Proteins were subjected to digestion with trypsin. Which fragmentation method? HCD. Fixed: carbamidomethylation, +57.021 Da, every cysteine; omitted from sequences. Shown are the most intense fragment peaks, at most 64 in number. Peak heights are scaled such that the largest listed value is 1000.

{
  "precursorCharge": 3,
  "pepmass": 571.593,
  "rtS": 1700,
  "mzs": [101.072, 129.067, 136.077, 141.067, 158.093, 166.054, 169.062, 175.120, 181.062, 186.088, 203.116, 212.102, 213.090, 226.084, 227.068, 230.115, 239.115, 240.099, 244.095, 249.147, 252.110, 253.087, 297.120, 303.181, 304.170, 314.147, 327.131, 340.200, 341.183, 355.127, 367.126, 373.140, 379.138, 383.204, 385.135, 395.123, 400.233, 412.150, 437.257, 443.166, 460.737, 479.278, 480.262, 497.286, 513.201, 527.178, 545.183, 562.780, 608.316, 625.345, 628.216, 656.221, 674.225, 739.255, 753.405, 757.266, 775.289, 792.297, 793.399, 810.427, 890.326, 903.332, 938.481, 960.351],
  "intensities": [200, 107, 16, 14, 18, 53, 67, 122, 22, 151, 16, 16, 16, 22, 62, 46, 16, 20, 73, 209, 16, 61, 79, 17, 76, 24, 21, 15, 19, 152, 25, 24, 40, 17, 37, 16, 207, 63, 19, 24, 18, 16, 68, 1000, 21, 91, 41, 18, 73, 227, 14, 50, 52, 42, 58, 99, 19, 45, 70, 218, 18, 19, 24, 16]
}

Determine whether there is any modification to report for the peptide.
Yep: deamidation on Q3.

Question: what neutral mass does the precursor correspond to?
That works out to 1711.757 Da: (m/z − 1.00728) × 3.

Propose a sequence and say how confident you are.
ENQ[+0.9840]GDETQGQQPPQR 95%

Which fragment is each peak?
101.072 (Imm-Q); 158.093 (y1-NH3); 175.120 (y1); 186.088 (int. QG); 212.102 (int. TQ-H2O); 226.084 (b2-H2O); 227.068 (b2-NH3); 230.115 (int. TQ); 244.095 (b2); 249.147 (y4++); 303.181 (y2); 314.147 (int. QGQ); 355.127 (b3-H2O); 373.140 (b3); 383.204 (y3-NH3); 400.233 (y3); 412.150 (b4-H2O); 479.278 (y4-H2O); 480.262 (y4-NH3); 497.286 (y4); 527.178 (b5-H2O); 545.183 (b5); 608.316 (y5-NH3); 625.345 (y5); 656.221 (b6-H2O); 674.225 (b6); 753.405 (y6); 757.266 (b7-H2O); 775.289 (b7); 793.399 (y7-NH3); 810.427 (y7); 903.332 (b8); 938.481 (y8); 960.351 (b9)